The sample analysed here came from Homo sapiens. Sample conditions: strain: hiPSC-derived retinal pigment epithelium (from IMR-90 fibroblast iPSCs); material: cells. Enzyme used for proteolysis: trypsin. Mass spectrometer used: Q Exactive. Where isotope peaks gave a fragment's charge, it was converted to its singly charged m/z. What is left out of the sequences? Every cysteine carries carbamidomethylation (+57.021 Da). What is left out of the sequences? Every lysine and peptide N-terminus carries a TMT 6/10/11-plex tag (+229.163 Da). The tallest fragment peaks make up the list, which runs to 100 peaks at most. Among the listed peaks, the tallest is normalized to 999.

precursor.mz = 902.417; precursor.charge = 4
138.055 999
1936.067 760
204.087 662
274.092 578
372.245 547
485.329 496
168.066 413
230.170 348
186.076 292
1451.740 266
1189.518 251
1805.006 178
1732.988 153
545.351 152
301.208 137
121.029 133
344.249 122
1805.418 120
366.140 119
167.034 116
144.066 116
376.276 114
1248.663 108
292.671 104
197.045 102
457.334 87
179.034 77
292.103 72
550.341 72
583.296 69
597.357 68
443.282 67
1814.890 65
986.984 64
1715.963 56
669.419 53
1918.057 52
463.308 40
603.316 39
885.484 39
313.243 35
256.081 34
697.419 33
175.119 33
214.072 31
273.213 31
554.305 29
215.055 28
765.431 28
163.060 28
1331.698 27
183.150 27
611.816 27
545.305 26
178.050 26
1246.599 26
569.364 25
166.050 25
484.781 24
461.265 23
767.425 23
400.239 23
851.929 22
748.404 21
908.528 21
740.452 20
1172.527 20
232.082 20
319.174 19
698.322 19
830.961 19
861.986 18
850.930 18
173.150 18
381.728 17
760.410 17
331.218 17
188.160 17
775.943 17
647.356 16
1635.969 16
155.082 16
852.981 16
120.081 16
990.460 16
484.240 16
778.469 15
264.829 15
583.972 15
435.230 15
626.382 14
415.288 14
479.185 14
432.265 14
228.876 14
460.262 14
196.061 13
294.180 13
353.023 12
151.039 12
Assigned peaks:
y1 376.276
y2 463.308
y3 550.341
y5 765.431
y10 1248.663
b1 301.208
b2 372.245
b3 485.329
b5 669.419
b6 740.452
y4-NH3 647.356
y5-NH3 748.404
a1 273.213
a2 344.249
a3 457.334
ox HexNAc fragment 138.055
ox HexNAc fragment 144.066
ox HexNAc-2H2O 168.066
ox HexNAc-H2O 186.076
ox HexNAc 204.087
ox NeuAc-H2O 274.092
ox NeuAc 292.103
ox HexHexNAc 366.140
Y0 1732.988
Y1 1936.067
internal PSALD 484.240
cleaved tag 230.170
Match: AAIPSALDTN[+1872.6505]SSK at M+1 [probable]
Modified residues: an N-glycan of composition HexNAc3Hex6NeuAc1 on N10
Chemical formula: C140[13C]8H247N21[15N]2O78
Share of listed intensity explained: 67%
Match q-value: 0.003
Protein: Galectin-3-binding protein (LGALS3BP, Q08380)
Taxon: Homo sapiens
Observed mass: 3605.639 Da (M+1 peak)
Stretches of unproven order: P4-S5, L7-D8, T9-N10